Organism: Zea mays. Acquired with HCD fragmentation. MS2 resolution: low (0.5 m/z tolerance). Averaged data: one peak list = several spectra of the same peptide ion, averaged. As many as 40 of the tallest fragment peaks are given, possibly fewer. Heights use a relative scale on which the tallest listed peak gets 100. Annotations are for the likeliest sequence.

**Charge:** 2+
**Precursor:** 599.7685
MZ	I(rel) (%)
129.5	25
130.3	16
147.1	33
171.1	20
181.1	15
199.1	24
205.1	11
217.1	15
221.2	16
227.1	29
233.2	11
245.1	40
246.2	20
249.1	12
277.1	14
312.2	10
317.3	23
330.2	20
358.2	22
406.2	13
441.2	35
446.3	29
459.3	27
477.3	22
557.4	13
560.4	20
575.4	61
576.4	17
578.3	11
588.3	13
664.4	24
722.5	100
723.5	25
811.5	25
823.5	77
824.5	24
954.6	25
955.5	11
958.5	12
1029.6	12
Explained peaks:
- y1, 147.1
- a2, 217.1
- b2-H2O, 227.1
- b2, 245.1
- y3, 317.3
- b3-H2O, 358.2
- y4, 446.3
- b4-H2O, 459.3
- b4, 477.3
- y5-H2O, 557.4
- y5, 575.4
- y5 M+1, 576.4
- y6, 722.5
- y6 M+1, 723.5
- y7, 823.5
- y7 M+1, 824.5
- y8, 954.6
- y8 M+1, 955.5
Top hit: EDMTFEEAVK (near certain, 99%)
Modified residues: none
Molecular formula: C51H79N11O20S
Calculated mass: 1197.5224 Da
Intensity explained: 61%
Backbone bonds with an ion: 7 of 9
Order taken from the database: E1-D2, A8-V9